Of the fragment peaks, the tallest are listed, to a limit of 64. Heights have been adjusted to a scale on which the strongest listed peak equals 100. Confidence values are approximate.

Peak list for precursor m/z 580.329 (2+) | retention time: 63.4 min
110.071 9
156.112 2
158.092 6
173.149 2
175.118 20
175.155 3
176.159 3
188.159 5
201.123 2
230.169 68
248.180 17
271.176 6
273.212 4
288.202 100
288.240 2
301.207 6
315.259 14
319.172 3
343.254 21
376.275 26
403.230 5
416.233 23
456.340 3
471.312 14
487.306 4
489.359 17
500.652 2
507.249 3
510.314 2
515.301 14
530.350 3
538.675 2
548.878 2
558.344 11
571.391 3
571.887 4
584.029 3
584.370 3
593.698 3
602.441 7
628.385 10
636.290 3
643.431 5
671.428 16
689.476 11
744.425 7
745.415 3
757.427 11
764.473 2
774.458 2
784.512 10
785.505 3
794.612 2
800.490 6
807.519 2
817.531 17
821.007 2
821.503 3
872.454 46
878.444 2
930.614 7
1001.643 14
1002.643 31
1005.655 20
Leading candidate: (tmt)-ADVLEDLR (near certain, 99%)
Modifications: a TMT 6/10/11-plex tag on the N-terminus; Formula: C47[13C]4H87N12[15N]O17; Bonds covered: 7 of 7; Protein: L-seryl-tRNA(Sec) kinase (Pstk, Q8BP74); Position in protein: 314-321; Precursor neutral mass: 1158.643 Da
Explained peaks: y1-NH3 (158.092), y1 (175.118), intact tag (230.169), y2-NH3 (271.176), a1 (273.212), y2 (288.202), b1 (301.207), y3 (403.230), b2 (416.233), a3 (487.306), b3 (515.301), b4 (628.385), y6 (744.425), b5 (757.427), b6 (872.454)

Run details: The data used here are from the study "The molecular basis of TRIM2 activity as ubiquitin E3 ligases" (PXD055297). The study's record names Homo sapiens and Mus musculus. The sample: method: TMT isobaric labelling, high pH reversed-phase fractionation, nanoLC-MS/MS DDA; fraction: fraction 7. Protease for the digest: trypsin. Fragmented by HCD.